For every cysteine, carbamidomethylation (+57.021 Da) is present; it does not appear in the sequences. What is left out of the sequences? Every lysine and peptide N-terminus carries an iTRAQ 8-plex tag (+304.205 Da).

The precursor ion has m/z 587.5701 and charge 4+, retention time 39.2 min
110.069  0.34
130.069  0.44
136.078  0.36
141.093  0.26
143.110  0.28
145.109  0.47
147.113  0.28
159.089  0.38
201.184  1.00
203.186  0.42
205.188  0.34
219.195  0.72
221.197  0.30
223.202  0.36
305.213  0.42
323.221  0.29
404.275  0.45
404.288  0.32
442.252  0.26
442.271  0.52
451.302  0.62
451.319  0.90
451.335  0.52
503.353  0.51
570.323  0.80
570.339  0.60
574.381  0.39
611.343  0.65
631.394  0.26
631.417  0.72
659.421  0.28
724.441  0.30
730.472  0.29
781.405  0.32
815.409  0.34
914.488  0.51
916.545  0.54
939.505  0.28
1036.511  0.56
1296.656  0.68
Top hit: HQPNWSLEVVELCK
How sure: 90%
PTMs: only the fixed ones
Precursor mass error: -4.4 ppm
Intensity explained: 28%
Source protein: adenosine deaminase (ADA, A0ABI7YGA6)
Protein positions: 157-170
Species: Felis catus
Measured neutral mass: 2346.251 Da
Order not fixed by the main ion series: P3-E8, V9-E11
Annotation:
451.319  y1
570.323  b2
1296.656  b8
611.343  y2
1036.511  b6-H2O
442.271  b1
305.213  tag ion
110.069  immonium H
724.441  y3

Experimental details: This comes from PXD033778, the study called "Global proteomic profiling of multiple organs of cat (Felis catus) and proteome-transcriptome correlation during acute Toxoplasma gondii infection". Material from Felis catus was analysed. Experimental condition: time: 7 days post-infection. The protein sample was treated with trypsin for digestion. Note that the instrument was TripleTOF 5600.